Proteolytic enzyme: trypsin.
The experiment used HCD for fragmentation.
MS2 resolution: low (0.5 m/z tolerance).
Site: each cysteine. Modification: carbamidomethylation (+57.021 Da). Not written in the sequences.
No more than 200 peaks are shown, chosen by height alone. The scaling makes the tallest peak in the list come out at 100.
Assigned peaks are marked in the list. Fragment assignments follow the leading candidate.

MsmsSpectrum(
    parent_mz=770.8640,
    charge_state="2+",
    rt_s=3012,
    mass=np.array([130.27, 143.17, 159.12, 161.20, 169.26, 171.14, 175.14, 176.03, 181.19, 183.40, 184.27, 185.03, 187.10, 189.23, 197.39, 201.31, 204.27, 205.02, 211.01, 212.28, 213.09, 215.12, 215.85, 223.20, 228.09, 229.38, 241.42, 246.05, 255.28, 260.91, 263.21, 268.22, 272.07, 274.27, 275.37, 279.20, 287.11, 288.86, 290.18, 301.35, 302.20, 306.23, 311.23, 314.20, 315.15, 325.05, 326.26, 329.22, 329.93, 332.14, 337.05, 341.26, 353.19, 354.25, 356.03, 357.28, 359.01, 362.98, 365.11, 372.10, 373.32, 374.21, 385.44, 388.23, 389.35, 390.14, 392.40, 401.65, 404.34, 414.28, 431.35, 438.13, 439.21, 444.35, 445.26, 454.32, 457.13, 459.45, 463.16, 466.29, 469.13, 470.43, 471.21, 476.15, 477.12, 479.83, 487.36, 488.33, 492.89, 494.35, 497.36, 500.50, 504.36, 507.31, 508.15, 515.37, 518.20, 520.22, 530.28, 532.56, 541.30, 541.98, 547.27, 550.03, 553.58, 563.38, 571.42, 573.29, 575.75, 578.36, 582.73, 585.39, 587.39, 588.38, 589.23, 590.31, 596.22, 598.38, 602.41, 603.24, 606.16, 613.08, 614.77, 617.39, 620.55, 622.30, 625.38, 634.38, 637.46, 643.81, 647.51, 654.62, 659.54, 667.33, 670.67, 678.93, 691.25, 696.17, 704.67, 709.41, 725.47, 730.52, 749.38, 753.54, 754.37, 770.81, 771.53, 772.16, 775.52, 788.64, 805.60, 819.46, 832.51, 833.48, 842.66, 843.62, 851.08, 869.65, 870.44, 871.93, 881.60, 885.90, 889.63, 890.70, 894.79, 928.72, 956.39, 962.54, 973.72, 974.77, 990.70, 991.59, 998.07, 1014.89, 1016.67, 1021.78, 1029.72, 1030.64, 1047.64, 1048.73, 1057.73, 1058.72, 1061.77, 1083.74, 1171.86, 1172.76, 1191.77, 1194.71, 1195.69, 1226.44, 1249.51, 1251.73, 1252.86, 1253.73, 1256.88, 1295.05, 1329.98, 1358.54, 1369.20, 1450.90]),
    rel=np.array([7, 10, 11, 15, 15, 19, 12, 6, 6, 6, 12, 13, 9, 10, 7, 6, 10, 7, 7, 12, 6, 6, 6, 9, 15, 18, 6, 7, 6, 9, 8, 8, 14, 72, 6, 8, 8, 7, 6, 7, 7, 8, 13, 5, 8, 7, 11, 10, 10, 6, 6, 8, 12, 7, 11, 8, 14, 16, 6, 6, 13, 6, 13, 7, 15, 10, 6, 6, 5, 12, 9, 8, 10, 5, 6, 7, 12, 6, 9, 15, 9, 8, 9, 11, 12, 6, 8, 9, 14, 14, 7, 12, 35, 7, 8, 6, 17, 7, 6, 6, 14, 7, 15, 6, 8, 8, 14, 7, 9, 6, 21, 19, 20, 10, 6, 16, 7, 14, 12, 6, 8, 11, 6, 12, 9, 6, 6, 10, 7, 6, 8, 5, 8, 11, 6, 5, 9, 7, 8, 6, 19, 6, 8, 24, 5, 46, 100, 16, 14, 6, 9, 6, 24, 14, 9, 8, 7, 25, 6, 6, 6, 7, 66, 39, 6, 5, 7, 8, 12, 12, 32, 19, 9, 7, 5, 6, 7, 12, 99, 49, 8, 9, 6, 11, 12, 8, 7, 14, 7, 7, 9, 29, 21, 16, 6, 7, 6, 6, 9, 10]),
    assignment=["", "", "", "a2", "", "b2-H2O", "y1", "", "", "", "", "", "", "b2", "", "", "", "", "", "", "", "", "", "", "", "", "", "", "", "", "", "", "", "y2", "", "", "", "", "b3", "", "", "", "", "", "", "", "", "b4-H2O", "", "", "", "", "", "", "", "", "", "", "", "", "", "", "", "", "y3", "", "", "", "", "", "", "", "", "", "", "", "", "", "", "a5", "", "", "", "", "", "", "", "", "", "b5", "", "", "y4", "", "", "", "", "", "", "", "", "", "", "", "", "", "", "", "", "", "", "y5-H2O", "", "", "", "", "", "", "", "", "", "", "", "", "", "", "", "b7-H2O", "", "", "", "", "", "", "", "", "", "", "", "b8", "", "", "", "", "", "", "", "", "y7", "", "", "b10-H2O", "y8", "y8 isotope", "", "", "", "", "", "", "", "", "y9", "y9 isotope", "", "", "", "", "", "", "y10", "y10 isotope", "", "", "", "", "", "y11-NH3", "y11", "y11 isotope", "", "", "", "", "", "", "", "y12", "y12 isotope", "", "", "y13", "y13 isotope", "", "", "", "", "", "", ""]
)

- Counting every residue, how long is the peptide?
  Residues: 16.

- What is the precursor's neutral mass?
  Result 1539.713 Da; calc: (m/z − 1.00728) × 2.

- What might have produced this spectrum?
  TSTGFGTGGATVDDVR
Confidence in the match: 99%
Close rivals: none

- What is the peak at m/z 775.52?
  The peak at m/z 775.52 is assigned to y7, which represents the last 7 residues (ATVDDVR), charge 1+.